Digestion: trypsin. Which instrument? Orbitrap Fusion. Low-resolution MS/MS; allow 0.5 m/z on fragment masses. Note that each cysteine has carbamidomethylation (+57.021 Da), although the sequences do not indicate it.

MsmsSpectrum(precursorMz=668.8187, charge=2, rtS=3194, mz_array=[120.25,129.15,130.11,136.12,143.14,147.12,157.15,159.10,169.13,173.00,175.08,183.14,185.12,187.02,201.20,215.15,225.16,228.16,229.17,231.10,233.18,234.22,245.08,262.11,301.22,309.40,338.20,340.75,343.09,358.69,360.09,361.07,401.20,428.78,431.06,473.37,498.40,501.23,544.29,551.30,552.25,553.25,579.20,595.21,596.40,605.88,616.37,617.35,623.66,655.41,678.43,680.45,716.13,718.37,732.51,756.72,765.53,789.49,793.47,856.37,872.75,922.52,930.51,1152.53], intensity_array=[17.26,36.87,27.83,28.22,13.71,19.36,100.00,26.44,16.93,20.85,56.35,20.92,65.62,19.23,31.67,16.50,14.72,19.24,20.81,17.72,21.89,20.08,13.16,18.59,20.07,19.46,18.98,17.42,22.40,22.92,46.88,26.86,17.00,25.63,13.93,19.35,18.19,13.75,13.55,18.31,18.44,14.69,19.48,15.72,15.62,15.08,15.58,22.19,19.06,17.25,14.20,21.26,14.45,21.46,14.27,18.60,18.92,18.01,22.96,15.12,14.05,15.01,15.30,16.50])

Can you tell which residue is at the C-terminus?
K (lysine).

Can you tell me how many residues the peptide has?
It has 12 residues.

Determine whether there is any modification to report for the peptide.
Yes, the peptide carries oxidation on M9.

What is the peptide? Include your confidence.
ALDDEIEAM[Oxidation]VSK
Estimated probability: 99%

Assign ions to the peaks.
y1+ +K: 147.12
y5+: 551.30
y6+ +E: 680.45
y6++: 340.75
y7+ +I: 793.47
y8+ +E: 922.52
y10+ +DD: 1152.53
b2+ +AL: 185.12
b5+ +DDE: 544.29
y1-H2O+: 129.15
a2+: 157.15

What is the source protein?
Enoyl-CoA hydratase domain-containing protein 3, mitochondrial (MSMEI_1554, I7FYG3), residues 187 to 198.

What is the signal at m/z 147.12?
Ion y1+ is the peak at m/z 147.12: the last residue (K), charge 1+.

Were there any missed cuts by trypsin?
Missed sites: 0.

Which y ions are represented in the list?
y1, y5, y6, y7, y8 and y10.